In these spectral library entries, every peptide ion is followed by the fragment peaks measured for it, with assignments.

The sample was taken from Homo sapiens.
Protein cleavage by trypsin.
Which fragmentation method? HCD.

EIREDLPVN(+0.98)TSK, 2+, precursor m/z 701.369
110.072 11
115.088 6
120.081 9
129.103 75 y1-18
130.087 50 y1-17
147.114 74 y1
169.134 12 internal-PV-28
171.077 6 internal-TS-18
186.089 7
189.088 7 internal-TS
197.129 17 internal-PV
199.072 6 internal-N(+0.98)T-18
199.109 9
201.125 11
215.140 14 a2
216.135 25 y2-18
217.083 7 internal-N(+0.98)T
234.146 84 y2
237.136 6
260.198 9
312.157 35 internal-PVN(+0.98)
317.185 6 y3-18
335.194 100 y3
344.147 10
364.200 6
384.153 7
395.193 8
399.237 10 b3
427.226 21 b7^2
432.213 9 y4-18
443.217 13
450.221 39 y4
474.295 8
514.264 7 internal-IRED
534.778 6
584.796 7 b10^2
625.299 14 b5-18
626.285 7 b5-17
628.341 14
636.846 67 y11^2
643.307 89 b5
646.344 43 y6
683.351 11
683.860 16
684.440 6
692.363 69 p-18^2
692.863 98 p-18^2+i
738.383 17 b6-18
739.372 11 b6-17
756.391 86 b6
759.427 30 y7
777.430 11
924.519 19 a8
938.496 6
952.515 33 b8
1049.532 8 b9-18
1050.528 9 b9-18+i
1067.541 84 b9
1124.570 8
1150.580 10 b10-18
1168.590 18 b10
1237.609 6 b11-18
1255.624 16 b11
1273.623 6
Estimated confidence: 99%

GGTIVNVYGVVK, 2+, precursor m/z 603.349
120.081 3
129.103 5 y1-18
130.087 4 y1-17
143.118 8
147.113 7 y1
169.134 9
170.093 7
171.113 3
185.165 5 internal-IV-28
187.145 8 internal-TI-28
197.129 6 internal-TI-18
198.088 15 b3-18
213.160 4 internal-IV
214.119 4 internal-VN
215.139 4 internal-TI
216.098 21 b3
219.113 3
246.181 12 y2
266.151 2
283.177 66
290.150 3
296.197 3
297.156 6
301.187 10 a4
311.172 33 b4-18
315.167 4
320.161 4 internal-VYG
329.183 15 b4
345.250 3 y3
361.185 2
365.218 3
382.245 11
383.233 3
400.256 8 a5
402.271 18 y4
410.241 20 b5-18
419.228 3 internal-VYGV
428.252 4 b5
507.257 5
516.245 3
521.273 3
525.268 5 b6-17
533.272 6
537.320 3 y10-18^2
537.822 3 y10-18^2+i
547.266 3
565.336 37 y5
606.326 3
615.316 4
623.350 3 b7-18
624.338 3 b7-17
632.343 5
634.296 7
664.404 16 y6
761.421 3 y7-17
774.429 4
778.447 78 y7
820.371 5
845.471 3
877.515 100 y8
888.483 3
921.426 3
990.591 9 y9
1036.446 7
Estimated confidence: 99%

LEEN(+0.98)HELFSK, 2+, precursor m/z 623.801
102.055 41 imm E
110.071 41 imm H
112.076 8
120.081 64 imm F
129.102 99 y1-18
130.086 60 y1-17
133.086 7
136.076 70
143.118 8
147.113 79 y1
173.092 8
173.128 35
187.107 7
191.118 7
197.129 8
199.107 7
201.123 26
215.139 100 a2
216.135 9 y2-18
219.113 9
227.102 9
234.145 56 y2
243.134 74 b2
249.158 18
258.145 10
322.142 9
363.197 7 y3-18
381.210 29 y3
382.133 17 internal-EN(+0.98)H
438.219 8 y7^2
450.228 26
493.733 32 y8-18^2
494.301 10 y4
502.740 32 y8^2
511.179 10 internal-EEN(+0.98)H
520.221 7
558.252 42 y9-18^2
561.281 16
567.259 35 y9^2
588.242 8
596.265 18
606.275 8
613.294 10
614.795 10 p-18^2
615.256 10
630.281 7
690.330 18
738.322 10
746.324 8
753.312 31 b6
760.387 24 y6
770.355 8
771.325 9
866.379 23 b7
874.437 7
875.416 25 y7
876.427 29
877.385 7
985.441 7
986.449 18 y8-18
1004.470 57 y8
1005.456 20
1013.442 24 b8
1133.485 10
Estimated confidence: 99%

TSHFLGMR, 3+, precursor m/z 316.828
110.071 20 imm H
113.071 4
116.071 3
120.081 30 imm F
122.071 2
138.066 2
152.082 4
158.092 9 y1-17
161.074 4 internal-GM-28
165.102 2
166.061 4
167.092 6
175.119 26 y1
179.092 5
180.077 2
189.069 3 internal-GM
190.060 2
195.087 6
197.103 11 internal-SH-28
207.087 6 internal-SH-18
208.071 14
213.992 3
223.082 2
225.098 67 internal-SH
233.164 4
251.078 2
255.990 5
257.139 5 internal-HF-28
270.649 6
272.022 5
278.124 3
279.655 14
284.008 2
285.134 6 internal-HF
289.132 4 y2-17
290.124 6
291.103 2
306.159 11 y2
308.134 15 b3-18
326.145 16 b3
328.143 8
346.154 9 y3-17
354.155 4 internal-SHF-18
363.180 87 y3
365.179 5
372.166 23 internal-SHF
376.196 2
380.699 22 y6^2
389.192 4
394.208 2
397.691 5
400.698 2
406.698 2
415.210 3 y7-18^2
424.215 29 y7^2
427.209 2
445.218 3 a4
455.202 7 b4-18
457.255 4
459.238 3 y4-17
473.214 4 b4
476.264 43 y4
606.306 3 y5-17
623.332 100 y5
Estimated confidence: 99%